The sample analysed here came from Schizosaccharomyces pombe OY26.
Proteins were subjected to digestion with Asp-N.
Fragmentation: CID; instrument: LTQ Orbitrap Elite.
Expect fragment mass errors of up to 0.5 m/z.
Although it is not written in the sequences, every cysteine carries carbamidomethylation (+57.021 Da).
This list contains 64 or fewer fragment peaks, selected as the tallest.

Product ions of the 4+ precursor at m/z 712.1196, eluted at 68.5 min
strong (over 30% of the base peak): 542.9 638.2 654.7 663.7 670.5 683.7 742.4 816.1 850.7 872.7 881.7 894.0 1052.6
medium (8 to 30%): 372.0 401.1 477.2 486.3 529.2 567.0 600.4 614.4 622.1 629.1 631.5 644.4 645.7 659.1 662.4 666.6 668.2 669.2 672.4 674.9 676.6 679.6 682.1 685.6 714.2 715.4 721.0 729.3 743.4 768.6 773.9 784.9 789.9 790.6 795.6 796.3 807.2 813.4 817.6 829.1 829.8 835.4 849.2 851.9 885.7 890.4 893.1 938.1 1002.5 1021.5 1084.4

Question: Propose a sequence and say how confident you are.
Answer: DREPSEKELPSTAKETSFAPNAVKTL (confidence 0.99)

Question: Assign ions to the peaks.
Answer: 742.4 -> y_7; 813.4 -> y_8; 881.7 -> y_17++; 938.1 -> y_18++; 1002.5 -> y_19++; 816.1 -> y_23+++; 401.1 -> b_3; 714.2 -> b_6; 486.3 -> b_8++; 1084.4 -> b_9; 542.9 -> b_9++; 721.0 -> b_13++; 784.9 -> b_14++; 1052.6 -> b_19++; 715.4 -> b_6 M+1; 743.4 -> y_7 M+1

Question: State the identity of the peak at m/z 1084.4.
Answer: Peak m/z 1084.4 -> b_9: the first 9 residues (DREPSEKEL), charge 1+.